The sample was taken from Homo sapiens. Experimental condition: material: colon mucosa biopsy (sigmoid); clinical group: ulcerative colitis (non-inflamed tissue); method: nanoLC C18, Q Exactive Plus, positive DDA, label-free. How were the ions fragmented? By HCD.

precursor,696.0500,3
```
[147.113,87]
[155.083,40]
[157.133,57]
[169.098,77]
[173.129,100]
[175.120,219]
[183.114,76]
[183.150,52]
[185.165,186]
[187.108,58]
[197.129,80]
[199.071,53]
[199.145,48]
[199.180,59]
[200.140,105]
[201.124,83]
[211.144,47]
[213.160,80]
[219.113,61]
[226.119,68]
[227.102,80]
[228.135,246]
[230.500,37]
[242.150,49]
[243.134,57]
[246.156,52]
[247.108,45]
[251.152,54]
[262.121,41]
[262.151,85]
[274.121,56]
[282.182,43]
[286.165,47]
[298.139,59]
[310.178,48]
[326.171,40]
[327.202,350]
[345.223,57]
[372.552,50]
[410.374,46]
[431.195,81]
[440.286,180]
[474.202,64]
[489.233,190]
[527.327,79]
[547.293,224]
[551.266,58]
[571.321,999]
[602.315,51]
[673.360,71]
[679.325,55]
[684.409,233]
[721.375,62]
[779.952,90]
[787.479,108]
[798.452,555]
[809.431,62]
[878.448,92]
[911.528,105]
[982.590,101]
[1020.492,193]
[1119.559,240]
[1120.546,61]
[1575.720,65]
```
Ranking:
  VLNLVYLC[Carbamidomethyl]EALNLPEVAR (0.99)
Precursor error: -0.5 ppm
Explained intensity: 56%
Bonds covered: 10 of 17
Source protein: UDP-glucose 6-dehydrogenase (UGDH, O60701)
Position in protein: 281-298
Neutral mass: 2085.128 Da
Order not shown by the fragments: V1-L2, V5-A10, P14-E15
Explained peaks: 175.120 (y_1) | 183.150 (internal LP-28) | 185.165 (a_2) | 200.140 (internal LN-28) | 211.144 (internal LP) | 213.160 (b_2) | 227.102 (internal PE) | 228.135 (internal LN) | 246.156 (y_2) | 274.121 (internal LC[Carbamidomethyl]) | 286.165 (y_5^2) | 310.178 (b_3-17) | 326.171 (internal PEV) | 327.202 (b_3) | 345.223 (y_3) | 440.286 (b_4) | 474.202 (internal LC[Carbamidomethyl]EA) | 547.293 (y_10-18^2) | 571.321 (y_5) | 684.409 (y_6) | 798.452 (y_7) | 911.528 (y_8)